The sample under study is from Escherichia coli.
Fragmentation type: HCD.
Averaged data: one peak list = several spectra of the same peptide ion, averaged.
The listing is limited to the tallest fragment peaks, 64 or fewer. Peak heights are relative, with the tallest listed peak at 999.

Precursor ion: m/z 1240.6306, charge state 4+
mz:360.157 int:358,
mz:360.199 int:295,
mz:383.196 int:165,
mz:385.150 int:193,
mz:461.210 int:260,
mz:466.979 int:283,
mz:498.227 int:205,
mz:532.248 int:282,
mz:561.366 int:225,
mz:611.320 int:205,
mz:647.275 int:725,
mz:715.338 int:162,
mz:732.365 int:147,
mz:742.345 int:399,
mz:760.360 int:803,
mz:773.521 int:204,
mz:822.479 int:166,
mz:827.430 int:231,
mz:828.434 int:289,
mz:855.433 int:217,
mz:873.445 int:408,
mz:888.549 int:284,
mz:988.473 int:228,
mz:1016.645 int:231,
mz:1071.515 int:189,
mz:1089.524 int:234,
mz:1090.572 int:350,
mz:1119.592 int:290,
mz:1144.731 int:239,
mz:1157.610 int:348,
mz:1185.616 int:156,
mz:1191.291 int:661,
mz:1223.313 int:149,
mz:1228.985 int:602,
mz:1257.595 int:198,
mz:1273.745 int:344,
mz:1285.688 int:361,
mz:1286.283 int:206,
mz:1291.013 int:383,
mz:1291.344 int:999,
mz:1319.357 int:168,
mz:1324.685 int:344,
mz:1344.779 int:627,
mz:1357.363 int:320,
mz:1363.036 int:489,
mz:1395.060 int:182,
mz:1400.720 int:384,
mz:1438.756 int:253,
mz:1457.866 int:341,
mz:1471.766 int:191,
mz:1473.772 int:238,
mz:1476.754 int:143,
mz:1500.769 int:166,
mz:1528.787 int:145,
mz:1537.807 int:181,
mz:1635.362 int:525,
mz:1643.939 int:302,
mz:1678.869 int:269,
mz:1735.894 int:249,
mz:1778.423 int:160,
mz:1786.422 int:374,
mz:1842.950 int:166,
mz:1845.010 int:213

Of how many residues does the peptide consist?
Length: 43 residues.

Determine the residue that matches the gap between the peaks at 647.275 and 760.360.
The peaks are 113.085 apart, matching leucine or isoleucine (L/I) with residue mass 113.084.

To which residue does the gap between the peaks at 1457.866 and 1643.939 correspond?
Observed difference: 186.073. Matching residue: tryptophan (W). Residue mass: 186.079.

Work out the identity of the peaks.
561.366 = y5; 773.521 = y7; 888.549 = y8; 1016.645 = y9; 1273.745 = y11; 1344.779 = y12; 1457.866 = y13; 1643.939 = y14; 822.479 = y14++; 1635.362 = y28++; 1090.572 = y28+++; 1678.869 = y29++; 1119.592 = y29+++; 1735.894 = y30++; 1157.610 = y30+++; 1786.422 = y31++; 1191.291 = y31+++; 1842.950 = y32++; 1228.985 = y32+++; 1291.013 = y33+++; 1324.685 = y34+++; 1363.036 = y35+++; 1400.720 = y36+++; 1476.754 = y38+++; 360.157 = b3; 461.210 = b4; 532.248 = b5; 647.275 = b6; 760.360 = b7; 873.445 = b8; 988.473 = b9; 1089.524 = b10; 1528.787 = y26-NH3++; 742.345 = b7-H2O; 855.433 = b8-H2O; 1071.515 = b10-H2O; 1257.595 = b11-H2O; 732.365 = a7; 1291.344 = y33+++ isotope

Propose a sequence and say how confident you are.
* MLDTADLLDTWLTNSPVQMEDEQREALSLWLAEQKDVLSTILK (confidence 99%)